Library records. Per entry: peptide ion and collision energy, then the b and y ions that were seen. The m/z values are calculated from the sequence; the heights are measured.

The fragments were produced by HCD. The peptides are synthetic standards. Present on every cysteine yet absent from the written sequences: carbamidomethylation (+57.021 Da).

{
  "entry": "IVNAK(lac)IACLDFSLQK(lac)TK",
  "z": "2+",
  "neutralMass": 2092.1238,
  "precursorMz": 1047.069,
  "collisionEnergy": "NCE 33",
  "mz": [147.113, 213.160, 248.160, 327.203, 398.240, 448.277, 576.335, 598.356, 689.419, 702.863, 776.451, 923.520, 1038.547, 1151.631],
  "y": [22.17, 59.67, 27.05, 100.00, 66.31, 63.23, 50.44, 50.39, 28.81, 11.81, 48.10, 72.02, 58.59, 40.62],
  "annotation": ["y1", "b2", "y2", "b3", "b4", "y3", "y4", "b5", "y5", "b12++", "y6", "y7", "y8", "y9"]
}

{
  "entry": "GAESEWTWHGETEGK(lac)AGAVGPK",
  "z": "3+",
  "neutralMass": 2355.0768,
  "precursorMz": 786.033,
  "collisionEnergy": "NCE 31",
  "mz": [129.066, 147.113, 244.166, 258.108, 301.187, 345.140, 400.255, 471.293, 474.183, 493.269, 528.314, 599.351, 635.760, 705.355, 761.310, 798.394, 799.467, 848.918, 856.489, 941.958, 978.922, 985.531, 1006.479, 1028.456, 1049.995, 1086.579, 1114.516, 1215.622, 1272.643, 1595.781, 1696.829],
  "y": [100.00, 10.47, 23.02, 39.04, 57.32, 10.64, 17.64, 6.99, 10.47, 4.50, 59.42, 35.16, 3.55, 75.29, 2.13, 1.76, 2.93, 19.98, 69.92, 30.42, 18.92, 24.17, 4.33, 7.16, 71.73, 14.51, 4.89, 4.72, 25.66, 7.17, 3.53],
  "annotation": ["b2", "y1", "y2", "b3", "y3", "b4", "y4", "y5", "b5", "y10++", "y6", "y7", "b11++", "y14++", "b7", "y15++", "y8", "y16++", "y9", "y17++", "b18++", "y10", "y18++", "b19++", "y19++", "y11", "y20++", "y12", "y13", "y15", "y16"]
}

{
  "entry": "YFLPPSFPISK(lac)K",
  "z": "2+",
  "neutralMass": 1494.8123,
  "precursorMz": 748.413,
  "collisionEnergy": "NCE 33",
  "mz": [147.113, 311.139, 347.229, 424.223, 434.261, 488.279, 536.805, 644.398, 791.466, 852.429, 878.498, 975.551, 1072.604, 1185.688],
  "y": [10.19, 48.90, 5.96, 3.36, 8.82, 19.84, 100.00, 26.44, 7.71, 5.08, 12.71, 45.00, 79.59, 5.67],
  "annotation": ["y1", "b2", "y2", "b3", "y3", "y8++", "y9++", "y5", "y6", "b7", "y7", "y8", "y9", "y10"]
}

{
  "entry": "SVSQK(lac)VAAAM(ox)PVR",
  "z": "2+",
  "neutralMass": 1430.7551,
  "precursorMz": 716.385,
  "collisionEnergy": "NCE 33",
  "mz": [175.119, 187.108, 274.140, 330.679, 371.240, 402.198, 518.276, 589.313, 602.314, 660.350, 701.383, 731.387, 772.420, 830.455, 1030.571, 1158.630, 1245.662],
  "y": [44.31, 37.84, 7.45, 4.94, 34.99, 4.70, 17.35, 26.39, 13.37, 44.41, 2.98, 100.00, 5.69, 71.34, 32.86, 9.10, 6.48],
  "annotation": ["y1", "b2", "b3", "y6++", "y3", "b4", "y4", "y5", "b5", "y6", "b6", "y7", "b7", "y8", "y9", "y10", "y11"]
}

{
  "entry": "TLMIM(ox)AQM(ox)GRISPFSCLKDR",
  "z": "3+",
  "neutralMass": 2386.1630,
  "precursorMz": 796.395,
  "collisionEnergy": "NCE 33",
  "mz": [175.119, 215.139, 290.146, 459.264, 677.336, 805.395, 805.399],
  "y": [100.00, 13.73, 12.23, 11.80, 53.08, 73.83, 73.83],
  "annotation": ["y1", "b2", "y2", "b4", "b6", "b7", "b14++"]
}

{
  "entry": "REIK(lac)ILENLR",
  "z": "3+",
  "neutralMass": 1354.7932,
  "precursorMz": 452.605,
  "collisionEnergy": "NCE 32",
  "mz": [175.119, 286.151, 288.203, 300.179, 322.690, 356.721, 379.232, 399.235, 402.246, 531.289, 591.348, 599.351, 600.353, 644.373, 712.435, 757.457, 825.519, 954.562],
  "y": [53.96, 4.55, 10.75, 31.62, 6.77, 2.05, 1.72, 23.19, 32.69, 97.12, 11.16, 70.41, 23.91, 100.00, 54.35, 28.25, 4.06, 0.49],
  "annotation": ["y1", "b2", "y2", "b4++", "y5++", "b5++", "y6++", "b3", "y3", "y4", "b9++", "b4", "y9++", "y5", "b5", "y6", "b6", "b7"]
}

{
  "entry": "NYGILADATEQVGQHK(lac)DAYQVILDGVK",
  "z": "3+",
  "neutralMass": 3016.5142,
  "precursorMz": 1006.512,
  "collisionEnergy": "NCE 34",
  "mz": [147.113, 278.114, 303.203, 335.135, 418.230, 448.219, 531.314, 644.398, 743.466, 799.384, 871.525, 921.491, 985.521, 1034.588, 1105.625, 1136.084, 1193.598, 1220.652, 1229.116, 1285.658, 1370.711, 1420.768, 1557.827, 1742.907],
  "y": [29.13, 100.00, 37.96, 93.31, 18.42, 20.15, 24.40, 18.03, 6.96, 17.69, 5.09, 7.57, 5.48, 6.31, 9.60, 6.97, 12.66, 13.38, 12.57, 17.52, 17.05, 10.76, 11.53, 11.32],
  "annotation": ["y1", "b2", "y3", "b3", "y4", "b4", "y5", "y6", "y7", "b15++", "y8", "y16++", "y17++", "y9", "y10", "y20++", "y21++", "y11", "y22++", "y23++", "y25++", "y12", "y13", "y15"]
}

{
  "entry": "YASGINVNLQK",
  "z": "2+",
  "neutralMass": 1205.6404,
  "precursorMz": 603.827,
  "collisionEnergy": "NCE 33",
  "mz": [147.113, 235.108, 275.171, 301.187, 322.140, 358.208, 379.161, 388.255, 502.298, 601.367, 715.410, 828.494, 885.515, 972.547, 1043.584],
  "y": [44.51, 60.79, 22.39, 12.04, 8.94, 4.06, 5.66, 13.57, 31.88, 16.31, 71.53, 13.44, 29.81, 100.00, 35.89],
  "annotation": ["y1", "b2", "y2", "y5++", "b3", "y6++", "b4", "y3", "y4", "y5", "y6", "y7", "y8", "y9", "y10"]
}

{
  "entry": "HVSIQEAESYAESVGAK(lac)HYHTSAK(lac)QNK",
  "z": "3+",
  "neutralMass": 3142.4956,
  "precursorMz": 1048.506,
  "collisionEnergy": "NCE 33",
  "mz": [147.113, 237.135, 261.156, 324.167, 389.214, 437.251, 565.309, 589.330, 848.447, 985.506, 1000.495, 1125.543, 1148.569, 1190.064, 1285.628, 1613.803],
  "y": [19.24, 100.00, 27.78, 15.82, 15.83, 14.39, 27.44, 17.58, 17.86, 26.56, 17.83, 35.08, 26.68, 26.81, 28.32, 17.72],
  "annotation": ["y1", "b2", "y2", "b3", "y3", "b4", "b5", "y4", "y7", "y8", "y17++", "y19++", "y9", "y20++", "y10", "y13"]
}

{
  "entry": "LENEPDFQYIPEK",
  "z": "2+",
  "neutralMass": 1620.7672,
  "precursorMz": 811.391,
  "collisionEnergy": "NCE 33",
  "mz": [147.113, 243.134, 276.155, 357.177, 373.208, 486.219, 486.292, 568.785, 649.356, 777.414, 924.483, 1039.510, 1136.562],
  "y": [26.76, 35.94, 9.55, 28.25, 100.00, 5.89, 11.46, 8.94, 4.49, 3.94, 6.61, 4.40, 41.21],
  "annotation": ["y1", "b2", "y2", "b3", "y3", "b4", "y4", "y9++", "y5", "y6", "y7", "y8", "y9"]
}

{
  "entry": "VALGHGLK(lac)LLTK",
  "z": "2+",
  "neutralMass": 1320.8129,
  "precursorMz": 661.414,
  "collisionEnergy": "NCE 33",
  "mz": [147.113, 171.113, 248.160, 284.197, 341.218, 361.245, 424.753, 474.329, 478.277, 491.308, 519.819, 535.299, 576.361, 611.880, 648.383, 674.445, 787.529, 844.550, 848.499, 961.583, 981.609, 1038.631, 1074.667, 1151.715],
  "y": [65.97, 70.41, 82.62, 7.75, 6.87, 36.89, 10.65, 21.81, 23.51, 91.75, 59.18, 6.71, 58.30, 69.78, 17.54, 23.55, 14.47, 100.00, 51.95, 71.48, 28.47, 64.55, 30.25, 25.83],
  "annotation": ["y1", "b2", "y2", "b3", "b4", "y3", "b8++", "y4", "b5", "y8++", "y9++", "b6", "y10++", "y11++", "b7", "y5", "y6", "y7", "b8", "b9", "y8", "y9", "b10", "y10"]
}

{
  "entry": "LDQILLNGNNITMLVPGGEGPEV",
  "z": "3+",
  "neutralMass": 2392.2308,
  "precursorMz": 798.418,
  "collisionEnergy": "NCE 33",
  "mz": [118.086, 229.118, 247.129, 344.182, 357.177, 401.203, 470.261, 530.246, 583.345, 587.267, 644.289, 696.429, 741.341, 810.472, 840.410, 867.493, 953.494, 981.536, 1095.579, 1208.663, 1309.711, 1440.752],
  "y": [4.96, 15.64, 1.73, 25.12, 51.61, 14.77, 30.52, 2.62, 22.78, 3.75, 4.85, 14.59, 100.00, 6.28, 10.18, 2.35, 2.00, 2.29, 10.90, 5.37, 3.35, 1.93],
  "annotation": ["y1", "b2", "y2", "y3", "b3", "y4", "b4", "y5", "b5", "y6", "y7", "b6", "y8", "b7", "y9", "b8", "y10", "b9", "b10", "b11", "b12", "b13"]
}